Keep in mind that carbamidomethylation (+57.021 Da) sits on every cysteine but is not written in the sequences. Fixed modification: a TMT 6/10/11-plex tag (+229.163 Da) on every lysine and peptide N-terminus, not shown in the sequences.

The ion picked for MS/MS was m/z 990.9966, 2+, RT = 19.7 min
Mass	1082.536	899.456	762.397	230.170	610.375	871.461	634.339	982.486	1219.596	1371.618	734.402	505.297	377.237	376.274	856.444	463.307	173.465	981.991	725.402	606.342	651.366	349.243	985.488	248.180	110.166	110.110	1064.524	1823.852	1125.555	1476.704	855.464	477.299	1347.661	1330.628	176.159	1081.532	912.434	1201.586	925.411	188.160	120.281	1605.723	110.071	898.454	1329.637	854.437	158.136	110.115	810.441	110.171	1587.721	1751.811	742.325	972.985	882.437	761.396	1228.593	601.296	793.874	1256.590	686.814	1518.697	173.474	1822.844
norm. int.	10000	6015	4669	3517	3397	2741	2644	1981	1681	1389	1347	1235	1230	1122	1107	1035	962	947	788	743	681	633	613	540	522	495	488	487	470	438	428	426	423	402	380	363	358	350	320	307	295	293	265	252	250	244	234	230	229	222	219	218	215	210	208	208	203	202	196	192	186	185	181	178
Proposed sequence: FQEQHPEMDFSK
Conf.: near certain
Modified residues: only the fixed ones
Intensity explained: 86%
Backbone bonds with an ion: 11 of 11
Source protein: Nuclear movement protein nudC (CTHT_0060780, G0SF47)
Protein positions: 197-208
Peaks accounted for:
1082.536,y7+
899.456,b5+
762.397,b4+
230.170,tag ion
610.375,y3+
871.461,a5+
634.339,b3+
982.486,p-NH3++
1219.596,y8+
1371.618,b9+
734.402,a4+
505.297,b2+
377.237,b1+
376.274,y1+
856.444,y5+
463.307,y2+
981.991,p-H2O++
725.402,y4+
606.342,a3+
349.243,a1+
985.488,y6+
1064.524,y7-H2O+
1125.555,b7+
1476.704,y10+
477.299,a2+
1347.661,y9+
1330.628,y9-NH3+
1201.586,y8-H2O+
1605.723,b11+
110.071,H immonium
1329.637,y9-H2O+
1587.721,b11-H2O+
882.437,b5-NH3+
1228.593,a8+
601.296,y8-H2O++
793.874,y11-H2O++
1256.590,b8+
1518.697,b10+

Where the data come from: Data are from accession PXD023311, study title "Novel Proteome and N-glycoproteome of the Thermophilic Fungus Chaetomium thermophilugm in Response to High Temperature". Sample origin: Thermochaetoides thermophila. Sample details: strain: CGMCC 3.17990; material: mycelium; medium: CCM medium; time: 3 days growth; temperature: 30, 50 and 55 °C mixed in one TMT set; fraction: 12. Digest: trypsin. Fragmentation by HCD; spectra measured on Q Exactive Plus.